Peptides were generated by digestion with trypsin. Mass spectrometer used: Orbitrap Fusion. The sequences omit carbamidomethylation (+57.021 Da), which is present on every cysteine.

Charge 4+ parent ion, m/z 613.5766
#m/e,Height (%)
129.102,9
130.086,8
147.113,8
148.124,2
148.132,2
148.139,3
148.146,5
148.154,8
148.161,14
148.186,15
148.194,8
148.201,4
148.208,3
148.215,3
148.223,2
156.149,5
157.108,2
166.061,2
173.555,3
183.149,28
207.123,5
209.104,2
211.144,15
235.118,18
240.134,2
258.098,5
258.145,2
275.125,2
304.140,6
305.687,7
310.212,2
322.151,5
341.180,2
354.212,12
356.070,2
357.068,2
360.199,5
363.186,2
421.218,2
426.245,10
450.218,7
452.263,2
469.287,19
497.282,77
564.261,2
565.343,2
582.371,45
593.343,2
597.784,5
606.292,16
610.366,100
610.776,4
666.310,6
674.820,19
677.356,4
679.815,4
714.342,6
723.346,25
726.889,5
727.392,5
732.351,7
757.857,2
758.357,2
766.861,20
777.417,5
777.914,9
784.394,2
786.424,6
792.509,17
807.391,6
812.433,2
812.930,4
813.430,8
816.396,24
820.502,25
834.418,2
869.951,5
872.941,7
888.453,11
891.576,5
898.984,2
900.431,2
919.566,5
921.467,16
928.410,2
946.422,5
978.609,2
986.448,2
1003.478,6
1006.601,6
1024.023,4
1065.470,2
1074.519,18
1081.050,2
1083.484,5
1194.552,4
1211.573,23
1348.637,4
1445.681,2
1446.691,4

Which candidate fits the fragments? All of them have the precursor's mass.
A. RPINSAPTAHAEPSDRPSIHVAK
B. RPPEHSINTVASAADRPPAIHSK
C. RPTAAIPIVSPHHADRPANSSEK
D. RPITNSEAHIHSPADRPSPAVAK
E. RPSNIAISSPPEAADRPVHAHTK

The answer is C. Match counts for b and y ions: 1 for A, 1 for B, 26 for C, 1 for D and 1 for E.

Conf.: 99%
Fragment assignments: 147.11 [y1 +K] | 363.19 [y3 +SE] | 450.22 [y4 +S] | 564.26 [y5 +N] | 732.35 [y7 +PA] | 888.45 [y8 +R] | 1003.48 [y9 +D] | 1074.52 [y10 +A] | 1211.57 [y11 +H] | 606.29 [y11++] | 1348.64 [y12 +H] | 674.82 [y12++] | 1445.68 [y13 +P] | 723.35 [y13++] | 766.86 [y14++ +S] | 816.40 [y15++ +V] | 872.94 [y16++ +I] | 921.47 [y17++ +P] | 426.25 [b4] | 497.28 [b5 +A] | 610.37 [b6 +I] | 305.69 [b6++] | 354.21 [b7++ +P] | 820.50 [b8 +I] | 919.57 [b9 +V] | 1006.60 [b10 +S] | 129.10 [y1-H2O] | 130.09 [y1-NH3] | 258.15 [y2-H2O] | 714.34 [y7-H2O] | 986.45 [y9-NH3] | 1194.55 [y11-NH3] | 597.78 [y11-NH3++] | 666.31 [y12-NH3++] | 757.86 [y14-H2O++] | 807.39 [y15-H2O++] | 593.34 [b6-NH3] | 469.29 [a5] | 582.37 [a6] | 792.51 [a8] | 891.58 [a9] | 978.61 [a10] | 183.15 [int IP-CO] | 207.12 [int PH-CO] | 209.10 [int HA] | 211.14 [int IP] | 235.12 [int PH] | 275.13 [int HH] | 304.14 [int SPH-H2O] | 310.21 [int PIV] | 322.15 [int SPH] | 341.18 [int PTAA] | 421.22 [int VSPH] | 758.36 [y14-H2O++ isotope]